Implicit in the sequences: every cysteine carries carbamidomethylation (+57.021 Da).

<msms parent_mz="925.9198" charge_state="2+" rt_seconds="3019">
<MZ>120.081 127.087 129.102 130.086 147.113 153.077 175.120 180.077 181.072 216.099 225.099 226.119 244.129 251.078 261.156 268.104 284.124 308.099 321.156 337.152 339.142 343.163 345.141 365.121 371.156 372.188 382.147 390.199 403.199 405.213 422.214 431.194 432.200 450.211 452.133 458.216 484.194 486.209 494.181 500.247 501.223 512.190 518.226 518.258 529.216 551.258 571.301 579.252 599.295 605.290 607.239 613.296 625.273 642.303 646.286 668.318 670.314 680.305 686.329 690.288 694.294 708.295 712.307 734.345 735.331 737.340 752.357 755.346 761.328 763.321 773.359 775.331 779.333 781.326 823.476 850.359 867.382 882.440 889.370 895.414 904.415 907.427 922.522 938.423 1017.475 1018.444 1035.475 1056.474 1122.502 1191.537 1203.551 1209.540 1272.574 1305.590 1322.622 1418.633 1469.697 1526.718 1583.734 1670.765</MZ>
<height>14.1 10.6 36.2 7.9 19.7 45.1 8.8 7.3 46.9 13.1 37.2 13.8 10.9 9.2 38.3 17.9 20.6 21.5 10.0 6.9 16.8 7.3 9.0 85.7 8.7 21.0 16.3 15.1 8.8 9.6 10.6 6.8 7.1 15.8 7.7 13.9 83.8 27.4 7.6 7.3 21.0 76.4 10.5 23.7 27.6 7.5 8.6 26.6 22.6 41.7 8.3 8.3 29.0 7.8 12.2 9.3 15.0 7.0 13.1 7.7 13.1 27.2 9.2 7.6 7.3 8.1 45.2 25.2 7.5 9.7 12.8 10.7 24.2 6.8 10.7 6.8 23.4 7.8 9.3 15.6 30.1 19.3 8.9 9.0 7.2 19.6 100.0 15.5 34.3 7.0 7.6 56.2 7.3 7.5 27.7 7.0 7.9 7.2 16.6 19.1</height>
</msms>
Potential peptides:
#1 (+43.01)-HSGGFLSSPADFSQENK [99%]
Calculated monoisotopic mass: 1849.8231 Da
Protein: Lysine-specific demethylase 3B (KDM3B, Q7LBC6)
Location: 772-788
Neutral mass: 1849.825 Da
Explained peaks:
imm F	120.081
y1-H2O	129.102
y1-NH3	130.086
y1	147.113
a1	153.077
b1	181.072
internal SQ	216.099
y2-NH3	244.129
y2	261.156
b2	268.104
internal PAD	284.124
internal SSPA	343.163
internal SQE	345.141
internal SPAD	371.156
y3-H2O	372.188
b4	382.147
y3	390.199
internal GFLS	405.213
internal PADF	431.194
y4-H2O	500.247
a5	501.223
internal PADFS	518.226
y4	518.258
b5	529.216
y5	605.290
b6	642.303
internal PADFSQ	646.286
y6-H2O	734.345
y6-NH3	735.331
y6	752.357
y14-NH3^2	755.346
y7-NH3	850.359
y7	867.382
b9-H2O	895.414
y8	938.423
y9-NH3	1018.444
y9	1035.475
y10	1122.502
y11-H2O	1191.537
y11	1209.540
y12-NH3	1305.590
y12	1322.622
y13	1469.697
y14	1526.718
y15	1583.734
y16	1670.765

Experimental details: Sample organism: Homo sapiens. Experimental condition: clinical group: histologically normal; time: adult; material: CD4+ T cells; extract: basic reversed-phase peptide fractionation; method: basic reversed-phase fractionation, LTQ Orbitrap Elite; fraction: 06. Digest: trypsin. MS/MS fragmentation: HCD.